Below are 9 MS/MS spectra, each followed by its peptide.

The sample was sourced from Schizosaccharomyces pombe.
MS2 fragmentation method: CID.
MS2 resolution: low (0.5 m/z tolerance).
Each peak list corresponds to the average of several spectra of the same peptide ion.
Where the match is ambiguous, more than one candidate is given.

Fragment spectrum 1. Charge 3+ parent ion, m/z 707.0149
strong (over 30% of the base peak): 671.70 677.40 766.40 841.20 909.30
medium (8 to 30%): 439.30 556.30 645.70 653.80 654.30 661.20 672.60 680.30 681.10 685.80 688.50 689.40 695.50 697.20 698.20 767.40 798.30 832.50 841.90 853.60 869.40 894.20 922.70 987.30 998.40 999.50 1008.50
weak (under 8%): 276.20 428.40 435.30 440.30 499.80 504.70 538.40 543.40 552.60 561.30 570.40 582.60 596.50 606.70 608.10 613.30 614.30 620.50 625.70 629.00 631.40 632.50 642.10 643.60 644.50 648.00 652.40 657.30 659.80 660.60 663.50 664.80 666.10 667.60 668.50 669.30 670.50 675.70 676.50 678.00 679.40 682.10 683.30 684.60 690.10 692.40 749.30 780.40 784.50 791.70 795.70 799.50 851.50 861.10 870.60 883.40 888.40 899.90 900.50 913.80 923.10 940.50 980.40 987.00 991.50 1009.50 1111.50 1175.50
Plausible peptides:
#1 TPQSEAAIAELNQGGNVYEK | secure, 99%
Monoisotopic mass: 2118.0229 Da | Bond coverage: 12 of 19
Annotation: 276.20 (y2+) | 439.30 (y3+) | 440.30 (y3+ iso1) | 538.40 (y4+) | 543.40 (b5+) | 556.30 (b11++) | 614.30 (b6+) | 661.20 (y12++) | 677.40 (b13++) | 766.40 (y7+) | 767.40 (y7+ iso1) | 798.30 (b8+) | 841.20 (b17++) | 853.60 (y16++) | 869.40 (b9+) | 870.60 (b9+ iso1) | 922.70 (b18++) | 987.30 (b19++) | 998.40 (b10+) | 999.50 (b10+ iso1) | 1008.50 (y9+) | 1111.50 (b11+)

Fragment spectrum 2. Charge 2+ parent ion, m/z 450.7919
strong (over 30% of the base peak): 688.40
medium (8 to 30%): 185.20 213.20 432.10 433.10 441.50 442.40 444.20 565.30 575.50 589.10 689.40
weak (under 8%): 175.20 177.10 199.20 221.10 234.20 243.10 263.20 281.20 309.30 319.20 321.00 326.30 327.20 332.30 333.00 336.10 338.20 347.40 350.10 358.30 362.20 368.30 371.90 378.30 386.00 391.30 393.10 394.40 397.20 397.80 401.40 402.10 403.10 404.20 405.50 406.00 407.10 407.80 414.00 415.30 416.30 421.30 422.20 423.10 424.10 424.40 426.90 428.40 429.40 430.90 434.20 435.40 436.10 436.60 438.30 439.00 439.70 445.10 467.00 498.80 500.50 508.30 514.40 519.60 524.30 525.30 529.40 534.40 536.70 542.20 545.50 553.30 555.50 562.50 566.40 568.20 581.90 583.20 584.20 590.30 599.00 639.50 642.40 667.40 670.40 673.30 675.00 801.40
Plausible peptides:
#1 VLIDILSK | secure, 98%
Monoisotopic mass: 899.5692 Da | Bond coverage: 4 of 7
Annotation: 185.20 (a2+) | 213.20 (b2+) | 234.20 (y2+) | 326.30 (b3+) | 441.50 (b4+) | 575.50 (y5+) | 667.40 (b6+) | 688.40 (y6+) | 689.40 (y6+ iso1)

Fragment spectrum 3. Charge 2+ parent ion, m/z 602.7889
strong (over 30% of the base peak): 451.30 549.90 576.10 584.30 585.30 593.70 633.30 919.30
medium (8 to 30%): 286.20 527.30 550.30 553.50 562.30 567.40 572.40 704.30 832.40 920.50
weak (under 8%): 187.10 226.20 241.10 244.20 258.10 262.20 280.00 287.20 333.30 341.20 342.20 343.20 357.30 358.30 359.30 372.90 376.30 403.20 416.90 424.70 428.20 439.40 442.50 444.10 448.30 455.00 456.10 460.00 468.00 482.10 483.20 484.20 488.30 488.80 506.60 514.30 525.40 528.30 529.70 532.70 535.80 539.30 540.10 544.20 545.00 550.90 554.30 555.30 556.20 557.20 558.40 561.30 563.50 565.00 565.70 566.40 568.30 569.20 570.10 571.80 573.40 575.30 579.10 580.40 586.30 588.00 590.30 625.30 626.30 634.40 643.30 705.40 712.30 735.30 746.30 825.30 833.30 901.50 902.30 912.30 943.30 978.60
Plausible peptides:
#1 VWSQAANDASR | secure, 99%
Monoisotopic mass: 1203.5632 Da | Bond coverage: 8 of 10
Annotation: 262.20 (y2+) | 286.20 (b2+) | 448.30 (y4+) | 451.30 (y9-H2O++) | 483.20 (b4-H2O+) | 484.20 (b4-NH3+) | 553.50 (y10++) | 555.30 (b5-NH3+) | 562.30 (y5+) | 572.40 (b5+) | 573.40 (b5+ iso1) | 593.70 (parent-H2O++) | 625.30 (b6-H2O+) | 626.30 (b6-NH3+) | 633.30 (y6+) | 634.40 (y6+ iso1) | 643.30 (b6+) | 704.30 (y7+) | 705.40 (y7+ iso1) | 832.40 (y8+) | 833.30 (y8+ iso1) | 919.30 (y9+)

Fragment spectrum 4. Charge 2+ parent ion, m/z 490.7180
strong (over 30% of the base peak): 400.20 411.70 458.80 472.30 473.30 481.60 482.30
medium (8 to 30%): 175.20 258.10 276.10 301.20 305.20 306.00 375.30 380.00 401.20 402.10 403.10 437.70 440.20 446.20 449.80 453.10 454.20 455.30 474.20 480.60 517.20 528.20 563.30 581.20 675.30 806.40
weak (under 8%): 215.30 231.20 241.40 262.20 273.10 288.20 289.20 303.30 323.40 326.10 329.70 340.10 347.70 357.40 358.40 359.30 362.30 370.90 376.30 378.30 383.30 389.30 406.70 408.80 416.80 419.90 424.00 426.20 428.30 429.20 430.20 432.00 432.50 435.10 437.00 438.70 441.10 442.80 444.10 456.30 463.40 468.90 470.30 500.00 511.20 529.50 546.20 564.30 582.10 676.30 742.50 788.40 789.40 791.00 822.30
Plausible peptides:
#1 TGM[+15.9949]M[+15.9949]QPQR | secure, 99%
Monoisotopic mass: 979.4215 Da | Bond coverage: 7 of 7
Annotation: 175.20 (y1+) | 303.30 (y2+) | 306.00 (b3+) | 400.20 (y3+) | 401.20 (y3+ iso1) | 411.70 (y6++) | 435.10 (b4-H2O+) | 440.20 (y7++) | 453.10 (b4+) | 481.60 (parent-H2O++) | 511.20 (y4-NH3+) | 528.20 (y4+) | 581.20 (b5+) | 582.10 (b5+ iso1) | 675.30 (y5+) | 676.30 (y5+ iso1) | 806.40 (b7+) | 822.30 (y6+)

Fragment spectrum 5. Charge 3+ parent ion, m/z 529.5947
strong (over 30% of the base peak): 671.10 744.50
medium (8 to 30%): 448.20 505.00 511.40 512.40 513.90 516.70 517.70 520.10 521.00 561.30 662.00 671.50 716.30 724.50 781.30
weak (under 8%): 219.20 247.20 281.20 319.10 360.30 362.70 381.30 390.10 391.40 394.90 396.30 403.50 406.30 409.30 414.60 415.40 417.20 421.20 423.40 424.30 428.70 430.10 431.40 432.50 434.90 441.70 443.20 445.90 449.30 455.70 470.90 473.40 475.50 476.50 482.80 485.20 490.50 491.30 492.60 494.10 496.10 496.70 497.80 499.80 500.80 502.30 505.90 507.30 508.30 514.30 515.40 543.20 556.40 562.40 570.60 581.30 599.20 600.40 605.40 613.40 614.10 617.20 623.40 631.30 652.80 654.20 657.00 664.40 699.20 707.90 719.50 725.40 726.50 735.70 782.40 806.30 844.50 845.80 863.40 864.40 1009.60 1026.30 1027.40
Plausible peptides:
#1 VFDKDNSGYIETAK | secure, 99%
Monoisotopic mass: 1585.7624 Da | Bond coverage: 8 of 13
Annotation: 219.20 (a2+) | 247.20 (b2+) | 391.40 (y7++) | 434.90 (y8++) | 448.20 (y4+) | 449.30 (y4+ iso1) | 505.00 (b9-H2O++) | 513.90 (b9++) | 561.30 (y5+) | 562.40 (y5+ iso1) | 613.40 (y11++) | 662.00 (y12-H2O++) | 671.10 (y12++) | 724.50 (y6+) | 725.40 (y6+ iso1) | 744.50 (y13++) | 781.30 (y7+) | 782.40 (y7+ iso1) | 806.30 (b7+) | 863.40 (b8+) | 864.40 (b8+ iso1)

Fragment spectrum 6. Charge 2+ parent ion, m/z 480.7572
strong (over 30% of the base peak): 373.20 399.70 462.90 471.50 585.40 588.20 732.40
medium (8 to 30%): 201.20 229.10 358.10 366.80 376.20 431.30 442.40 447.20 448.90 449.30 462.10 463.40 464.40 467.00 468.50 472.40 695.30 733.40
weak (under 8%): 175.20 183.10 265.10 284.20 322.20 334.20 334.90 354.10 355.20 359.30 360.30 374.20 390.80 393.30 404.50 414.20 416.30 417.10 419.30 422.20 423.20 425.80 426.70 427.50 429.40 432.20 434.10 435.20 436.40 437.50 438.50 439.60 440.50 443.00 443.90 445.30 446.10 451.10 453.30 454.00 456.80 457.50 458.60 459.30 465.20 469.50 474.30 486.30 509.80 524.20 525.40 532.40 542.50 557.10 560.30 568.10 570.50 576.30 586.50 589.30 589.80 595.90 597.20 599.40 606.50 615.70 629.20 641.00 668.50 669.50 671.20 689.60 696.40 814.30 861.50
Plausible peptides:
#1 VEM[+15.9949]VLPEK | secure, 99%
Monoisotopic mass: 959.4998 Da | Bond coverage: 6 of 7
Annotation: 201.20 (a2+) | 229.10 (b2+) | 355.20 (y3-H2O+) | 358.10 (b3-H2O+) | 359.30 (b3-H2O+ iso1) | 366.80 (y6++) | 373.20 (y3+) | 374.20 (y3+ iso1) | 376.20 (b3+) | 431.30 (y7++) | 447.20 (a4+) | 471.50 (parent-H2O++) | 486.30 (y4+) | 585.40 (y5+) | 586.50 (y5+ iso1) | 588.20 (b5+) | 589.30 (b5+ iso1) | 732.40 (y6+) | 733.40 (y6+ iso1) | 814.30 (b7+) | 861.50 (y7+)

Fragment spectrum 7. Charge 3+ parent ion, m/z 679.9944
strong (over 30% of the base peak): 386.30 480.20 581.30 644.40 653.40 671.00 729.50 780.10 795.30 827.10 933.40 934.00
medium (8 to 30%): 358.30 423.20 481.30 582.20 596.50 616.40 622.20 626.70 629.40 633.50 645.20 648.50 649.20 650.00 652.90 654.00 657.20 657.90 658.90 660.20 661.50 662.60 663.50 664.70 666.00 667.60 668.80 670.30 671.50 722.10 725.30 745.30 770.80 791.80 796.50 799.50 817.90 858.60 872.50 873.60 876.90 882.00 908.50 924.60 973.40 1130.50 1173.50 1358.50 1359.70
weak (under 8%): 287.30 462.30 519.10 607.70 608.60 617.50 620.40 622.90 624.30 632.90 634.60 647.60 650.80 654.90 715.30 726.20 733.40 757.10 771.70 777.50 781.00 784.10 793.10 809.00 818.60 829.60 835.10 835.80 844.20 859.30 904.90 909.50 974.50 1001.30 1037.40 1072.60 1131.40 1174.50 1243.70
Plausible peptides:
#1 TANVPIEFEEIDVTGM[+15.9949]EK | secure, 99%
Monoisotopic mass: 2036.9612 Da | Bond coverage: 14 of 17
Annotation: 386.30 (b4+) | 423.20 (y3+) | 480.20 (y4+) | 481.30 (y4+ iso1) | 581.30 (y5+) | 582.20 (y5+ iso1) | 622.20 (b11++) | 657.20 (y11++) | 671.00 (b12-H2O++) | 722.10 (y12++) | 725.30 (b7+) | 726.20 (b7+ iso1) | 729.50 (b13++) | 780.10 (b14++) | 795.30 (y7+) | 799.50 (b15-H2O++) | 817.90 (y14-H2O++) | 827.10 (y14++) | 872.50 (b8+) | 876.90 (y15++) | 882.00 (b16++) | 908.50 (y8+) | 909.50 (y8+ iso1) | 924.60 (y16-H2O++) | 933.40 (y16++) | 1037.40 (y9+) | 1130.50 (b10+) | 1131.40 (b10+ iso1) | 1243.70 (b11+) | 1358.50 (b12+) | 1359.70 (b12+ iso1)

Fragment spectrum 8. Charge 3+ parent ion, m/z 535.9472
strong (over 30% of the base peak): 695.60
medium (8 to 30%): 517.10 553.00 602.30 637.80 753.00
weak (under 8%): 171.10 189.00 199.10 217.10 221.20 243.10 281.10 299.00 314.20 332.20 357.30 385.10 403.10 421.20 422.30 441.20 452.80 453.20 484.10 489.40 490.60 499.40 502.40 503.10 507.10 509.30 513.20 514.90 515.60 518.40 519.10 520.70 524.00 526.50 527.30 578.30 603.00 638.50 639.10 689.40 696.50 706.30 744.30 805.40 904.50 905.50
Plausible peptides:
#1 TDDAVSIVVQHFFK | secure, 99%
Monoisotopic mass: 1604.8199 Da | Bond coverage: 8 of 13
Annotation: 217.10 (b2+) | 221.20 (y3++) | 332.20 (b3+) | 385.10 (b4-H2O+) | 403.10 (b4+) | 553.00 (y9++) | 602.30 (y10++) | 637.80 (y11++) | 695.60 (y12++) | 753.00 (y13++) | 805.40 (y6+) | 904.50 (y7+) | 905.50 (y7+ iso1)

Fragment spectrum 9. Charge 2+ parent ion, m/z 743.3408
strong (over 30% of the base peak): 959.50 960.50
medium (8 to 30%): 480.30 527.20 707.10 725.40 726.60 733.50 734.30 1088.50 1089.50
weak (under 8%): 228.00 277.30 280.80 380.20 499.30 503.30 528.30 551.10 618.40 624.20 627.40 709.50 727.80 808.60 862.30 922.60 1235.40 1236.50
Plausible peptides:
#1 YSFEPETENELK | secure, 99%
Monoisotopic mass: 1484.6671 Da | Bond coverage: 6 of 11
Annotation: 380.20 (b3-H2O+) | 480.30 (y8++) | 499.30 (a4+) | 503.30 (y4+) | 527.20 (b4+) | 528.30 (b4+ iso1) | 618.40 (y10++) | 624.20 (b5+) | 725.40 (a6+) | 733.50 (y6+) | 734.30 (parent-H2O++) | 862.30 (y7+) | 959.50 (y8+) | 960.50 (y8+ iso1) | 1088.50 (y9+)